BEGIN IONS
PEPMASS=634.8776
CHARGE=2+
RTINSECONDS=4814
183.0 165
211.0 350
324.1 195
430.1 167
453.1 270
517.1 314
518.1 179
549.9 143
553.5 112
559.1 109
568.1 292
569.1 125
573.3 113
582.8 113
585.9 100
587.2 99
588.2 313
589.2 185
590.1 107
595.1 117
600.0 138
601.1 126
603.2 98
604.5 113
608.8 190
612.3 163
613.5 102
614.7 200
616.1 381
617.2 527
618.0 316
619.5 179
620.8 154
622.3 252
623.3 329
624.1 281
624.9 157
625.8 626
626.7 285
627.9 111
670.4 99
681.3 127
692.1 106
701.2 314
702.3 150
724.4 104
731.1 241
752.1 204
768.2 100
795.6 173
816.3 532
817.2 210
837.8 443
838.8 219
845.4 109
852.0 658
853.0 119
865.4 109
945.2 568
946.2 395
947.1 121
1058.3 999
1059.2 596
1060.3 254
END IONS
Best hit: PLLEDLASGLLK 0.99
Modified residues: none; Molecular formula: C58H101N13O18; Precursor mass error: +1.5 ppm; Explained intensity: 44%; Bonds covered: 7 of 11; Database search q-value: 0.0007; Order not fixed by the main ion series: P1-L2, G9-K12
Identified fragments: 430.1 is y_4 | 517.1 is y_5 +S | 588.2 is y_6 +A | 701.2 is y_7 +L | 816.3 is y_8 +D | 945.2 is y_9 +E | 1058.3 is y_10 +L | 211.0 is b_2 +PL | 324.1 is b_3 +L | 453.1 is b_4 +E | 568.1 is b_5 +D | 681.3 is b_6 +L | 183.0 is a_2 | 625.8 is prec-H2O^2+ | 569.1 is b_5 13C | 702.3 is y_7 13C | 817.2 is y_8 13C | 946.2 is y_9 13C | 1059.2 is y_10 13C

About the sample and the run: Peptides were produced with trypsin as the protease. The method of fragmentation was CID. Low-resolution MS/MS; allow 0.5 m/z on fragment masses.